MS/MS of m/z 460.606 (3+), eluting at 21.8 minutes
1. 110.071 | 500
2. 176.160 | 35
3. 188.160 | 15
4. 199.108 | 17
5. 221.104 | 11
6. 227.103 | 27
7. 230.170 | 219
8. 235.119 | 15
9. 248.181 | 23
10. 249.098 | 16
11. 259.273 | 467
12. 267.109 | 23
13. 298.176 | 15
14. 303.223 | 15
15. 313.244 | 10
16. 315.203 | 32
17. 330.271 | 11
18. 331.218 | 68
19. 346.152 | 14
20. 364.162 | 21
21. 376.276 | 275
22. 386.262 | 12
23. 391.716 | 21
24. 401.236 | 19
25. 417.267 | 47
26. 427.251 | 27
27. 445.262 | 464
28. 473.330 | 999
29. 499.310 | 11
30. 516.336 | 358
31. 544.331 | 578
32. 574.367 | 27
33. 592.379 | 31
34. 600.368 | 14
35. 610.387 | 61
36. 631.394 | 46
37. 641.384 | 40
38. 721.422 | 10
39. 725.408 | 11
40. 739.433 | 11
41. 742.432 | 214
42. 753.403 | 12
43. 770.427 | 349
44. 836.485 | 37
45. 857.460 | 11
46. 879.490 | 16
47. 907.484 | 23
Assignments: y1+ = 376.28 | y2+ = 473.33 | y3+ = 610.39 | y4+ = 739.43 | y5+ = 836.49 | b1+ = 331.22 | b2+ = 445.26 | b3+ = 544.33 | b4+ = 641.38 | b5+ = 770.43 | b6+ = 907.48 | y3-H2O+ = 592.38 | y4-H2O+ = 721.42 | b2-H2O+ = 427.25 | b5-NH3+ = 753.40 | a1+ = 303.22 | a2+ = 417.27 | a3+ = 516.34 | a5+ = 742.43 | a6+ = 879.49 | PE-CO internal = 199.11 | PE internal = 227.10 | HP internal = 235.12 | EH-H2O internal = 249.10 | EH internal = 267.11 | PEH-H2O internal = 346.15 | PEH internal = 364.16 | imm H = 110.07 | intact tag = 230.17
What it could be: {"[+229.1629]-TNVPEHPK[+229.1629]": "99%"}
Modified residues: a TMT 6/10/11-plex tag on the N-terminus and a TMT 6/10/11-plex tag on K8
Formula: C56[13C]8H104N14[15N]2O17
Monoisotopic mass: 1378.7974 Da
Share of listed intensity explained: 85%
Source protein: Putative ABC transporter substrate-binding lipoprotein YhfQ (yhfQ, C0SP94)
Taxon: Bacillus subtilis
Order not fixed by the main ion series: none

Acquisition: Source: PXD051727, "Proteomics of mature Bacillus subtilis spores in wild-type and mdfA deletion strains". The biological material was derived from Bacillus subtilis PY79. Recorded for this sample: strain: PY79; material: mature spores; extract: high pH reversed-phase peptide fraction; fraction: 3. The proteins were cleaved with trypsin. Spectra from Orbitrap Fusion.